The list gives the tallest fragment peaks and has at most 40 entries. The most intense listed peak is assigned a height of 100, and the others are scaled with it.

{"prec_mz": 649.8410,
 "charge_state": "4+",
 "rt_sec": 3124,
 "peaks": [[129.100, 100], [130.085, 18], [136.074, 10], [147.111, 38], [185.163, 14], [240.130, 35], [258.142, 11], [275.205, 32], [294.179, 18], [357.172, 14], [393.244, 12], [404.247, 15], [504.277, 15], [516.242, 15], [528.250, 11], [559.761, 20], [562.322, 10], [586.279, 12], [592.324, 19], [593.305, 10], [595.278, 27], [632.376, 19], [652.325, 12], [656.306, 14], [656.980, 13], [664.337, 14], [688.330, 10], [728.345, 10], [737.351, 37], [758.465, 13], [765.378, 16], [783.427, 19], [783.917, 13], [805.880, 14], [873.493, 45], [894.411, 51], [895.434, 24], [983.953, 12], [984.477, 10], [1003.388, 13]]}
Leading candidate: RYVSSATEHSAIGNHIDQLIEKK
Estimated confidence: secure, 99%
Lower-ranked matches: none found
Chemical formula: C112H182N34O37 | Calculated mass: 2595.3405 Da | Precursor mass error: -2.2 ppm | Backbone bonds with an ion: 15 of 22 | Order taken from the database: R1-S5, I12-N14
Assignments:
m/z 129.100: y1-H2O
m/z 130.085: y1-NH3
m/z 136.074: imm Y
m/z 147.111: y1
m/z 240.130: int. EK-H2O
m/z 258.142: int. EK
m/z 275.205: y2
m/z 357.172: int. IDQ
m/z 404.247: y3
m/z 516.242: b9(2+)
m/z 559.761: b10(2+)
m/z 562.322: y9(2+)
m/z 586.279: b11-H2O(2+)
m/z 593.305: b5
m/z 595.278: b11(2+)
m/z 656.306: b18(3+)
m/z 664.337: b6
m/z 728.345: b14-H2O(2+)
m/z 737.351: b14(2+)
m/z 758.465: y6
m/z 765.378: b7
m/z 783.427: y14(2+)
m/z 805.880: b15(2+)
m/z 873.493: y7
m/z 894.411: b8
m/z 983.953: b18(2+)

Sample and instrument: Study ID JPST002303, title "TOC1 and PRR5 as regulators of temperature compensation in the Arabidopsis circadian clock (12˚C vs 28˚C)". The sample material stems from Arabidopsis thaliana. The protease used was trypsin. MS instrument: Orbitrap Exploris 480 | fragmentation: HCD.